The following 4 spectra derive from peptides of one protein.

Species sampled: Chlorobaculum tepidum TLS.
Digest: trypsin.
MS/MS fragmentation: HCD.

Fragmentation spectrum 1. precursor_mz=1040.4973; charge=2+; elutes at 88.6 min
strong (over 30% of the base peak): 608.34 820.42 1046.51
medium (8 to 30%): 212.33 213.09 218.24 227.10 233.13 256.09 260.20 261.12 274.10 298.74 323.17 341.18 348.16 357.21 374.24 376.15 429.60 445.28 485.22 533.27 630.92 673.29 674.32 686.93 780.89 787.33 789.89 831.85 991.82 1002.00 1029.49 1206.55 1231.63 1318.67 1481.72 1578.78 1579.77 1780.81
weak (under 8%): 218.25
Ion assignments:
260.20 y2 +LK
374.24 y3 +N
445.28 y4 +A
608.34 y5 +Y
820.42 y7 +PD
1046.51 y9 +PE
1231.63 y11 +GK
1318.67 y12 +S
1481.72 y13 +Y
1578.78 y14 +P
789.89 y14++
274.10 b3 +EGS
357.21 y3-NH3
1029.49 y9-NH3
780.89 y14-H2O++
256.09 b3-H2O
213.09 int. DP
227.10 int. PE
233.13 int. PY-CO
261.12 int. PY
348.16 int. PYS
376.15 int. DPY
533.27 int. PYSGK
674.32 int. PDYANL
1579.77 y14 13C
Likeliest peptide: EGSIDPYSGKPEPDYANLK, near certain

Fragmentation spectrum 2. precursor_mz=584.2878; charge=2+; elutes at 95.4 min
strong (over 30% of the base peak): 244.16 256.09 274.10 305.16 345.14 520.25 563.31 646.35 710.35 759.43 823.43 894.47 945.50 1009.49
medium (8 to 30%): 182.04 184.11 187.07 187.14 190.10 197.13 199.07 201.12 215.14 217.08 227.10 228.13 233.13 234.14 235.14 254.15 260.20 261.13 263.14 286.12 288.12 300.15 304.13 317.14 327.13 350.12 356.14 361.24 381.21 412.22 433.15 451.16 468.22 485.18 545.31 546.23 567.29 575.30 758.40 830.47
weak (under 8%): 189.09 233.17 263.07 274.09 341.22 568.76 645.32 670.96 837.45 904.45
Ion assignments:
260.20 y2 +IK
361.24 y3 +T
563.31 y4 +W(ox)
710.35 y5 +M(ox)
823.43 y6 +I
412.22 y6++
894.47 y7 +A
1009.49 y8 +D
274.10 b3 +GTD
345.14 b4 +A
545.31 y4-H2O
646.35 y5-CH4SO
759.43 y6-CH4SO
830.47 y7-CH4SO
945.50 y8-CH4SO
256.09 b3-H2O
327.13 b4-H2O
317.14 a4
288.12 int. TDA
300.15 int. DAI
433.15 int. M(ox)W(ox)T-H2O
451.16 int. M(ox)W(ox)T
Likeliest peptide: GTDAIM(ox)W(ox)TIK, very likely

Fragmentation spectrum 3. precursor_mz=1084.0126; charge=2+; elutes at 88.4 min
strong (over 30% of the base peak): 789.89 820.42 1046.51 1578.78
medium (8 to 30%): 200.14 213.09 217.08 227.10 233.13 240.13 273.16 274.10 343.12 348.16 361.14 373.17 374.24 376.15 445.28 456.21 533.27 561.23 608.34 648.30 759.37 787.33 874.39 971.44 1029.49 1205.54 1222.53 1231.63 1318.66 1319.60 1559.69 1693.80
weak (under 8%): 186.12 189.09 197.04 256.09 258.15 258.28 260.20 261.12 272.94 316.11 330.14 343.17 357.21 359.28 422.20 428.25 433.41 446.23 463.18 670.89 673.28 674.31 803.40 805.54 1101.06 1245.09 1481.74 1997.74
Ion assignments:
260.20 y2 +LK
374.24 y3 +N
445.28 y4 +A
608.34 y5 +Y
820.42 y7 +PD
1046.51 y9 +PE
1231.63 y11 +GK
1318.66 y12 +S
1481.74 y13 +Y
1578.78 y14 +P
789.89 y14++
1693.80 y15 +D
217.08 b2 +SE
274.10 b3 +G
361.14 b4 +S
674.31 b13++
1559.69 b15 +PD
357.21 y3-NH3
428.25 y4-NH3
803.40 y7-NH3
1029.49 y9-NH3
256.09 b3-H2O
343.12 b4-H2O
456.21 b5-H2O
189.09 a2
186.12 int. GK
213.09 int. DP
227.10 int. PE
233.13 int. PY-CO
240.13 int. GSI-H2O
258.15 int. GSI
261.12 int. PY
273.16 int. SGK
330.14 int. PYS-H2O
348.16 int. PYS
373.17 int. GSID
376.15 int. DPY
463.18 int. DPYS
533.27 int. PYSGK
561.23 int. PDYAN
673.28 int. PEPDYA
Likeliest peptide: SEGSIDPYSGKPEPDYANLK, near certain

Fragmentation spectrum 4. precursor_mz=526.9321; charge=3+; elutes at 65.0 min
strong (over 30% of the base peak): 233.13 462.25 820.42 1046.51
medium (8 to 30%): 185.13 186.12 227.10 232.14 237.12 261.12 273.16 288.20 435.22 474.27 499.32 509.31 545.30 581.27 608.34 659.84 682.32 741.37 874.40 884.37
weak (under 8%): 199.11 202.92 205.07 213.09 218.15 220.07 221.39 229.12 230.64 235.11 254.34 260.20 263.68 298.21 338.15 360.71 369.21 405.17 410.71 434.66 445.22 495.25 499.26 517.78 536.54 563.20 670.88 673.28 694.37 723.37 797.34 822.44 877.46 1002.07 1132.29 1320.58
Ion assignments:
260.20 y2 +LK
608.34 y5 +YAN
723.37 y6 +D
820.42 y7 +P
410.71 y7++
1046.51 y9 +PE
659.84 y12++ +SGK
741.37 y13++ +Y
261.12 b2 +PY
405.17 b4 +SG
233.13 a2
273.16 int. SGK
673.28 int. PEPDYA
Likeliest peptide: PYSGKPEPDYANLK, near certain

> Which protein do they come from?
Adenylylsulfate reductase, beta subunit (aspB, Q8KE28).

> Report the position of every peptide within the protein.
GTDAIMWTIK (82-91), SEGSIDPYSGKPEPDYANLK (108-127), EGSIDPYSGKPEPDYANLK (109-127), PYSGKPEPDYANLK (114-127).

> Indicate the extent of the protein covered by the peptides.
21% of the sequence (30 out of 140 residues).